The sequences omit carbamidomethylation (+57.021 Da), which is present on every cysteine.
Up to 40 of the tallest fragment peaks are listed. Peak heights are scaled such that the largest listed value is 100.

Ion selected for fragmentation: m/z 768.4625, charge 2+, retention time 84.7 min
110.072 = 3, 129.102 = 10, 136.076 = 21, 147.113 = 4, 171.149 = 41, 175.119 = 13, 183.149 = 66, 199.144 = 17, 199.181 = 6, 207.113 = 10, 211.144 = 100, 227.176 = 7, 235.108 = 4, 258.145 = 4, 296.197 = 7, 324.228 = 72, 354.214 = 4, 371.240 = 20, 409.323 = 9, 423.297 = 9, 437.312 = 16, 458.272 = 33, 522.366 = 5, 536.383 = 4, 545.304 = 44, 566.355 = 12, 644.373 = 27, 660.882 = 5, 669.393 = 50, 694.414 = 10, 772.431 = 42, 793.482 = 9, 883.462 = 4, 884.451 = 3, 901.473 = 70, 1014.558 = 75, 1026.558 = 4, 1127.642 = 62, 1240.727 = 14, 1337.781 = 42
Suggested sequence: VVPLLLEQVSSPVR (confident, 99%)
Mods: none
Calculated monoisotopic mass: 1534.9083 Da
Precursor error: +1.4 ppm
Intensity explained: 91%
Bond coverage: 11 of 13
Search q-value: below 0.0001
What each peak is:
175.119 y1
371.240 y3
458.272 y4
545.304 y5
644.373 y6
772.431 y7
901.473 y8
1014.558 y9
1127.642 y10
1240.727 y11
1337.781 y12
669.393 y12++
199.144 b2
296.197 b3
522.366 b5
354.214 y3-NH3
883.462 y8-H2O
884.451 y8-NH3
660.882 y12-NH3++
171.149 a2
183.149 PL-CO internal
199.181 LL-CO internal
211.144 PL internal
227.176 LL internal
324.228 PLL internal
423.297 VPLL internal
437.312 PLLL internal
566.355 PLLLE internal
694.414 PLLLEQ internal

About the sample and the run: Organism: Myxococcus xanthus DK 1622. Sample details: strain: DK1622 derivative. Proteins were digested with trypsin. These spectra were measured on Q Exactive.